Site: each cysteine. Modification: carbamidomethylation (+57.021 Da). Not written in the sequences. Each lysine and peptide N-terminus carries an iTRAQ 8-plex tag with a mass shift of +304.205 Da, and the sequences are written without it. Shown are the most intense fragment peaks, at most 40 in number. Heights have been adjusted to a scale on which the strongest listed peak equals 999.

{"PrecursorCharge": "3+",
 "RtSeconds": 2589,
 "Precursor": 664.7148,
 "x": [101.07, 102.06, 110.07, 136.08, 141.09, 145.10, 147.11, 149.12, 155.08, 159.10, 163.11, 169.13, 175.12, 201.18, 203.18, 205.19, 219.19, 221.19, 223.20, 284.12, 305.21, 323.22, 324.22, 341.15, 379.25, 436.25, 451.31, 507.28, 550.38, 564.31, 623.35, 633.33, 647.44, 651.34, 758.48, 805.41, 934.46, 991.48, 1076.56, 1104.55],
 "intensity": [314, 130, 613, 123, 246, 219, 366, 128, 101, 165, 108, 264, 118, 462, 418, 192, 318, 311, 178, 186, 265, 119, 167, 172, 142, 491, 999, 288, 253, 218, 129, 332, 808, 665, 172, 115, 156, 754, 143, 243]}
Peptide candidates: {"MAGSPGEGLLQPVK": 0.99}
PTMs: only the fixed ones; Chemical formula: C74[13C]14H150N22[15N]2O25S; Precursor mass error: -5.5 ppm; Share of listed intensity explained: 59%; Bonds covered: 11 of 13; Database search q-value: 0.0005; From protein: Nucleolar protein 6 (NOL6, A0A452E9A4); Organism: Capra hircus; Order taken from the database: P5-G6, L10-Q11
Ion assignments: 101.07 is immonium Q | 102.06 is immonium E | 155.08 is internal PG | 284.12 is internal PGE | 305.21 is whole tag | 324.22 is y3(2+) | 436.25 is b1 | 451.31 is y1 | 507.28 is b2 | 550.38 is y2 | 564.31 is b3 | 633.33 is b4-H2O | 647.44 is y3 | 651.34 is b4 | 758.48 is y4-NH3 | 805.41 is b6 | 934.46 is b7 | 991.48 is b8 | 1076.56 is a9 | 1104.55 is b9

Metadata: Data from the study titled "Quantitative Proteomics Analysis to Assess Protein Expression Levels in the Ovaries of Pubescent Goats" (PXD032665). The sample under study is from Capra hircus. Peptides were generated by digestion with trypsin. Data were collected on Q Exactive HF.